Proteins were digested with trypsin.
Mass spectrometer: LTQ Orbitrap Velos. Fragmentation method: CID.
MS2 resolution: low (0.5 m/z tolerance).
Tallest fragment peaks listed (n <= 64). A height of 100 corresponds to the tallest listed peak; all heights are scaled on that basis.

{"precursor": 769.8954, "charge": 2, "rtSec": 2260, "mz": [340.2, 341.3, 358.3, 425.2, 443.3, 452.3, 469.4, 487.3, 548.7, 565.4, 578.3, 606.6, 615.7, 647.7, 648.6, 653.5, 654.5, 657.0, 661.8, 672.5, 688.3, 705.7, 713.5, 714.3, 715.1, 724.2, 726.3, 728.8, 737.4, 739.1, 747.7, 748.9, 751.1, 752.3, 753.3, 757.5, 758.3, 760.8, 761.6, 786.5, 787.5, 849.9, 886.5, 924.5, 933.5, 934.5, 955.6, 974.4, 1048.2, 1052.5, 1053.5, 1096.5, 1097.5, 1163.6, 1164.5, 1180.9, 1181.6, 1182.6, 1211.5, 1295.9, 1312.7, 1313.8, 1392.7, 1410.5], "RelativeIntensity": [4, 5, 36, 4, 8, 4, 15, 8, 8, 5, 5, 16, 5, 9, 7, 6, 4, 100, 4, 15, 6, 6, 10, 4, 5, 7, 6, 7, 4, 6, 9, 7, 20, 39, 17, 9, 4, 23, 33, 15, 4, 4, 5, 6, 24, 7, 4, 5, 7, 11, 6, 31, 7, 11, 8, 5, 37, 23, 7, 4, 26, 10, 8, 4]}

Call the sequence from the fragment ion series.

Precursor m/z = 769.8954, charge = 2+, neutral mass = 1537.776 Da.

From a start of water plus a proton (19.018), the y ions read from the C-terminal end:
y ion 358.3: +339.3 = a gap, left open
y ion 487.3: +129.0 = E
y ion 672.5: +185.2 = a gap that may be A + N, or G + K/Q (this step gives no order)
y ion 786.5: +114.0 = N
y ion 933.5: +147.0 = F
y ion 1096.5: +163.0 = Y
y ion 1211.5: +115.0 = D
y ion 1312.7: +101.2 = T
Mass difference, last y ion to MH+: 226.1 = a gap that may be E + P, or L/I + L/I (this step gives no order)

b ladder, starting at 1.007 for a proton, read from the N-terminus:
b ion 443.3: +442.3 = a gap, left open
b ion 924.5: +481.2 = a gap, left open
b ion 1052.5: +128.0 = K/Q
b ion 1181.6: +129.1 = E
b ion 1392.7: +211.1 = a gap that may be N + P (this step gives no order)
Taking water and the last b ion from MH+ leaves 128.1 = K/Q

Joining the ladders at b 924.5 and y 672.5: 57.2 = G

What the steps support is [226.1 Da]TDYFNG(K/Q)E[211.1 Da](K/Q); they leave the rest open.

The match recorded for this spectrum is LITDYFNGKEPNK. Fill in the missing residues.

Gap 226.1 -> LI (226.168)
Gap 211.1 -> PN (211.096)
Calculated mass 1537.778 Da; observed 1537.776 Da.

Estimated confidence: confident
Annotation:
y3: 358.3
y4: 487.3
y6: 672.5
y7: 786.5
y8: 933.5
y9: 1096.5
y10: 1211.5
y11: 1312.7
y11 2+: 657.0
y12 2+: 713.5
b4: 443.3
b8: 924.5
b9: 1052.5
b10: 1181.6
b12: 1392.7
y3-H2O: 340.2
y3-NH3: 341.3
y4-H2O: 469.4
b4-H2O: 425.2
b10-H2O: 1163.6
a5: 578.3
y10 2+ or b5: 606.6
p-H2O 2+: 760.8
y7 isotope: 787.5
y8 isotope: 934.5
b9 isotope: 1053.5
y9 isotope: 1097.5
b10-H2O isotope: 1164.5
b10 isotope: 1182.6
y11 isotope: 1313.8